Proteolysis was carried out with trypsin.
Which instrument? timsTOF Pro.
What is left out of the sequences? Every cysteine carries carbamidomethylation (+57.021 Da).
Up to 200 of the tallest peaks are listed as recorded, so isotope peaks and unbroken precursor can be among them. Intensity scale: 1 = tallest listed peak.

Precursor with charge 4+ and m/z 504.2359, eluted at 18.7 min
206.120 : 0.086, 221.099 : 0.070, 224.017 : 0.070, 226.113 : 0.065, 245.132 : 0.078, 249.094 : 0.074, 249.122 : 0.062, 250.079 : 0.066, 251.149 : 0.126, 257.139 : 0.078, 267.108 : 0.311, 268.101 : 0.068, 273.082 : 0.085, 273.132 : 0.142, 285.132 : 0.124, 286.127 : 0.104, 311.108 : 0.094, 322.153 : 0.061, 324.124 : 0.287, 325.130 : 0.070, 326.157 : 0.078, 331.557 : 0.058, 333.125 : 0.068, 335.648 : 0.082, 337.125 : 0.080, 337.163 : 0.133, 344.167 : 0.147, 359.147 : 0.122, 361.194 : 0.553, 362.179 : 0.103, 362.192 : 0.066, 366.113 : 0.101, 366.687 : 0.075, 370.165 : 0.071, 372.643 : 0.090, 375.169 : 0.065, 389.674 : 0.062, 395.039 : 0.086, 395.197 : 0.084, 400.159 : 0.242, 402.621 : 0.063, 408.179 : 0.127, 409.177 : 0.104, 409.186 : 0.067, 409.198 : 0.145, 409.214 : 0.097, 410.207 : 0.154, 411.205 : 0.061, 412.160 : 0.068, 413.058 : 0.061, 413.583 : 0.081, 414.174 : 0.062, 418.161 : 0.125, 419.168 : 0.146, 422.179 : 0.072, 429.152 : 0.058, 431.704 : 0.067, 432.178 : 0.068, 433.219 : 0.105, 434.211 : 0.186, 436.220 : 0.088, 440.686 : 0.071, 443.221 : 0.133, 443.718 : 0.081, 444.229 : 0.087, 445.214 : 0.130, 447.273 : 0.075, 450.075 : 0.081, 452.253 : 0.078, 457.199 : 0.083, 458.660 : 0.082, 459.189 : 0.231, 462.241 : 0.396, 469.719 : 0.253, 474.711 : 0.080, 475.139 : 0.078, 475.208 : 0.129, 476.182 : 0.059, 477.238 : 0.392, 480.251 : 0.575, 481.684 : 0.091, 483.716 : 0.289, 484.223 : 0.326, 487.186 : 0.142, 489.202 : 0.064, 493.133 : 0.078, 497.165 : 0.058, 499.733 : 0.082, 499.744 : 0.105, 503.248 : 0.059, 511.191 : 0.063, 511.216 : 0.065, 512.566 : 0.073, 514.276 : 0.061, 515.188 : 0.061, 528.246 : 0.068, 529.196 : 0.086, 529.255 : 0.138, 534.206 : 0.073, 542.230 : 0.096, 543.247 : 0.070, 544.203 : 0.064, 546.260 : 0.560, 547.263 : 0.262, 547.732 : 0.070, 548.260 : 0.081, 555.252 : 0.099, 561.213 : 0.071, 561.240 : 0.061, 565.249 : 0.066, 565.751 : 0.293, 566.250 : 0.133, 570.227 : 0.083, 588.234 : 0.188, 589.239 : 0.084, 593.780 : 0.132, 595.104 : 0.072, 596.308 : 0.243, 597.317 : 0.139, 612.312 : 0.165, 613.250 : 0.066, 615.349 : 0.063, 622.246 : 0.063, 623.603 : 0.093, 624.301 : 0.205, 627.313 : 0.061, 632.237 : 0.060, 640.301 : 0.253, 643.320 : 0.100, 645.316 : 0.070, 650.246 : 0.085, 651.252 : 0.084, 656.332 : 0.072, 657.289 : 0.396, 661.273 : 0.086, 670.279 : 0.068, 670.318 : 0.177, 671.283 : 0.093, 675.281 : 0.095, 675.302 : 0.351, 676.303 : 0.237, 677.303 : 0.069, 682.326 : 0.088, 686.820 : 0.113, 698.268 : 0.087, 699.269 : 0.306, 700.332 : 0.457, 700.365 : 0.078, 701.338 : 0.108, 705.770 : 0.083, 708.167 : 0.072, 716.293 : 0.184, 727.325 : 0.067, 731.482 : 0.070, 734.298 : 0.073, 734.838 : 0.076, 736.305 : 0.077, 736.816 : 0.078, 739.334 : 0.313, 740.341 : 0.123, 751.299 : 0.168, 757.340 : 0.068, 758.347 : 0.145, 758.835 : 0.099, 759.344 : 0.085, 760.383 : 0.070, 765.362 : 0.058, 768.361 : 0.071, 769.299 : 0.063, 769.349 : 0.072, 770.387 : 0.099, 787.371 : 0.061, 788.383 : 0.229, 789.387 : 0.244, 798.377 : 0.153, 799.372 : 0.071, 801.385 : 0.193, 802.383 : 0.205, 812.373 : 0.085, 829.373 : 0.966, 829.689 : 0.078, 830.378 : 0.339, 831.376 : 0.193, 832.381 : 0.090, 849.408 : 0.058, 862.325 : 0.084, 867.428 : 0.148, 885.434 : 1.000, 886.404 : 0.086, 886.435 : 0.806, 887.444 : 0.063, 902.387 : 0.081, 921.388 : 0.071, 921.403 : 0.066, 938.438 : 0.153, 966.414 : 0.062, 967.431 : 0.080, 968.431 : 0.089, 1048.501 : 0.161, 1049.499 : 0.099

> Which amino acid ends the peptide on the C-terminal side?
K, that is, lysine.

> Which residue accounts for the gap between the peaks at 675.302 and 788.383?
They sit 113.081 apart, and that matches leucine or isoleucine (L/I) (residue mass 113.084).

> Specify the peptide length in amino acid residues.
16 residues.

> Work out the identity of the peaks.
546.260 is y4 | 675.302 is y5 | 788.383 is y6 | 885.434 is y7 | 443.221 is y7++ | 1048.501 is y8 | 251.149 is b2 | 480.251 is b4 | 700.332 is b6 | 829.373 is b7 | 483.716 is b8++ | 565.249 is b9++ | 670.318 is b11++ | 734.838 is b12++ | 528.246 is y4-H2O | 657.289 is y5-H2O | 867.428 is y7-H2O | 434.211 is y7-H2O++ | 758.835 is y12-H2O++ | 361.194 is b3-H2O | 362.179 is b3-NH3 | 462.241 is b4-H2O | 682.326 is b6-H2O | 474.711 is b8-H2O++ | 475.208 is b8-NH3++ | 452.253 is a4 | 801.385 is a7 | 499.733 is precursor-H2O++++ | 249.094 is internal EH-H2O | 257.139 is internal HF-CO | 267.108 is internal EH | 285.132 is internal HF | 324.124 is internal GEH | 400.159 is internal HFD | 414.174 is internal EHF | 477.238 is internal PLEH | 487.186 is internal YGEH | 529.196 is internal EHFD | 739.334 is internal PLEHFD | 325.130 is internal GEH iso1 | 443.718 is y7++ iso1 | 547.263 is y4 iso1 | 676.303 is y5 iso1 | 677.303 is y5 iso2 | 701.338 is b6 iso1 | 740.341 is internal PLEHFD iso1 | 759.344 is y12-H2O++ iso1 | 830.378 is b7 iso1 | 831.376 is b7 iso2 | 832.381 is b7 iso3 | 886.435 is y7 iso1 | 887.444 is y7 iso2 | 1049.499 is y8 iso1

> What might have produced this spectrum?
HLQTYGEHYPLEHFDK (99%)

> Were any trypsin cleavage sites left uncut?
No.

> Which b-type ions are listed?
b2, b4, b6, b7, b8, b9, b11 and b12.